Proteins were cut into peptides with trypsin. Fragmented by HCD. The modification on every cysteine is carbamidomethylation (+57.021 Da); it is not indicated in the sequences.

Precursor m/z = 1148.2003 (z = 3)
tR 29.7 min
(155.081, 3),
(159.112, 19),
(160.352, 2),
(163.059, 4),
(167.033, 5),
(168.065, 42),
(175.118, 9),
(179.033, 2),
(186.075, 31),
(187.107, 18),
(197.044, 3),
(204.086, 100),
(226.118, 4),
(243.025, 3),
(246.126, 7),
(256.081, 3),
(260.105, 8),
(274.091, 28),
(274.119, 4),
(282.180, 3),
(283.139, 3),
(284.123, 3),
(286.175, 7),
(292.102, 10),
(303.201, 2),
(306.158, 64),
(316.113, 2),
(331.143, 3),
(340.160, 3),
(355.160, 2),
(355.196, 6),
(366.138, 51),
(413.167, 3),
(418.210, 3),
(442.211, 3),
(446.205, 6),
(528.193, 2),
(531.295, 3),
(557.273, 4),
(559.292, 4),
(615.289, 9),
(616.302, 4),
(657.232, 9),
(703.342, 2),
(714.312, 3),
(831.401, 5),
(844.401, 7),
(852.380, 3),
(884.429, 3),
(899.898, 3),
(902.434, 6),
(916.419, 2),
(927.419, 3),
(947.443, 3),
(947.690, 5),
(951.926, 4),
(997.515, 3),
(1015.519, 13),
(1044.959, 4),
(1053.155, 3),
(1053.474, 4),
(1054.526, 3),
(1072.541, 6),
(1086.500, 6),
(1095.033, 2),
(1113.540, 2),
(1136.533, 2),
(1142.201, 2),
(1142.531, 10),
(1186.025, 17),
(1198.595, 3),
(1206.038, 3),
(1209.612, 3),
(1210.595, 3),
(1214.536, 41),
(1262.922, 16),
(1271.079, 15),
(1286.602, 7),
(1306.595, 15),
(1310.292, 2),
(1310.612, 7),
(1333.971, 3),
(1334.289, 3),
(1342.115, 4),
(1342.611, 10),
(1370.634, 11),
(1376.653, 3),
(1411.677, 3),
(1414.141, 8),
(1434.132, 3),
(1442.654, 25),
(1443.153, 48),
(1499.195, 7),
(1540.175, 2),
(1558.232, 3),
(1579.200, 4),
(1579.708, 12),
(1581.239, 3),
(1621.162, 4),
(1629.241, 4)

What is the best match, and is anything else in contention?
SVVCLGSGAALGPGQGEAGAGTGQSCPTGSRPPDMR
Probability correct: 99%

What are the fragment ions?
{"155.081": "internal-GP", "159.112": "a2", "175.118": "y1", "187.107": "b2", "246.126": "internal-CL-CO", "260.105": "internal-VC", "274.119": "internal-CL", "283.139": "internal-PGQ", "286.175": "b3", "306.158": "y2", "331.143": "internal-CLG", "340.160": "internal-GPGQ", "418.210": "a4", "446.205": "b4", "531.295": "a5", "557.273": "y10++", "559.292": "b5", "615.289": "y5", "703.342": "b7", "831.401": "b9", "852.380": "y16++", "884.429": "b10-H2O", "902.434": "b10", "951.926": "y19++", "997.515": "b11-H2O", "1015.519": "b11", "1044.959": "y21++", "1054.526": "b12-H2O", "1072.541": "b12", "1113.540": "y10", "1142.201": "parent-H2O+++", "1142.531": "parent-NH3+++", "1186.025": "y24++", "1214.536": "y25++", "1271.079": "y26++", "1306.595": "y27++", "1342.115": "y28++", "1342.611": "y28++ isotope", "1370.634": "y29++", "1414.141": "y30++", "1434.132": "y31-NH3++", "1442.654": "y31++", "1443.153": "y31++ isotope", "1499.195": "y32++", "1579.200": "y33++", "1579.708": "y33++ isotope"}

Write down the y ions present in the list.
y1, y2, y5, y10, y16, y19, y21, y24, y25, y26, y27, y28, y29, y30, y31, y32 and y33.

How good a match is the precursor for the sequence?
Computed m/z 1148.2014, giving -1.0 ppm error.

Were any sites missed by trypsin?
Missed cleavages: none.

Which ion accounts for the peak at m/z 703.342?
The ion at m/z 703.342 is b7, corresponding to the first 7 residues (SVVCLGS), charge 1+.